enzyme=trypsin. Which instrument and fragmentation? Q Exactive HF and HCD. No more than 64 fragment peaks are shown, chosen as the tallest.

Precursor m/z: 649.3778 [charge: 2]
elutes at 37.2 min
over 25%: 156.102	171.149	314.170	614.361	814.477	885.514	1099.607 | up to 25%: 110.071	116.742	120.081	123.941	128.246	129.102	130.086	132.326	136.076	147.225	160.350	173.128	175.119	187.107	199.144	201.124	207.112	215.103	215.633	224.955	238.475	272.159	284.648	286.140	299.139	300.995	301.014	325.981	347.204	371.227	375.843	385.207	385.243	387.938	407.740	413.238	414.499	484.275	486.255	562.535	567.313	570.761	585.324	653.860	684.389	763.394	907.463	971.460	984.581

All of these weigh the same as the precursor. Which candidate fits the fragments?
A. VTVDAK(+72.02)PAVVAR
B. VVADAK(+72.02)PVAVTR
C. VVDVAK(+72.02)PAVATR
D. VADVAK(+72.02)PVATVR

Candidate C. Matches (b and y ions) = 3 for A, 4 for B, 13 for C and 3 for D.

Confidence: 0.90
Assigned peaks:
ion	m/z
a2+	171.149
y1+	175.119
internal VD-CO	187.107
b2+	199.144
internal VD	215.103
internal AK(+72.02)	272.159
internal DVA	286.140
b3+	314.170
y3+	347.204
internal VAK(+72.02)	371.227
internal VDVA	385.207
a4+	385.243
y7++	407.740
b4+	413.238
b5+	484.275
internal DVAK(+72.02)	486.255
y6+	614.361
b6+	684.389
y7+	814.477
y8+	885.514
y9+	984.581
y10+	1099.607